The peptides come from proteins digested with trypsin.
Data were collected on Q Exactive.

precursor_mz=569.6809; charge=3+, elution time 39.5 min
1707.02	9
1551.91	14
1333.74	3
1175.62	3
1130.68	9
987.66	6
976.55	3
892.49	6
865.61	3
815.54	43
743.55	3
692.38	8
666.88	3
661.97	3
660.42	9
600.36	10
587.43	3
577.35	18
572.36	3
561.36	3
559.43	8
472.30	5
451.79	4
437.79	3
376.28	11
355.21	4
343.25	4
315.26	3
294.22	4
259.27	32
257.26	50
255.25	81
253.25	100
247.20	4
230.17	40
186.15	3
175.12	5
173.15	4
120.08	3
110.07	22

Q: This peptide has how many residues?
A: Its length is 9 residues.

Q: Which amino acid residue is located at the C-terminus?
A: Lysine, written K.

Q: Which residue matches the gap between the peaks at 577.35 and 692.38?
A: They sit 115.03 apart, and that matches aspartate (D) (residue mass 115.03).

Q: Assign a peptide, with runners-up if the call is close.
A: [+229.1629]-K[+229.1629]LDSLDSNK[+229.1629]
Confidence in the match: 99%

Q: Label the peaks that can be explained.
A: [(815.54, "b3"), (230.17, "tag ion"), (577.35, "y3"), (376.28, "y1"), (600.36, "b7-H2O^2+"), (1707.02, "precursor"), (1130.68, "b6"), (692.38, "y4"), (559.43, "a1"), (892.49, "y6"), (451.79, "b4^2+"), (294.22, "b1^2+"), (587.43, "b1")]

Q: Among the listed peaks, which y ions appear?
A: y1, y3, y4 and y6.

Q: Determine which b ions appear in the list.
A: b1, b3, b4 and b6.

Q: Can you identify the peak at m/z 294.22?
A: Peak m/z 294.22 -> b1^2+: the first residue (K), charge 2+.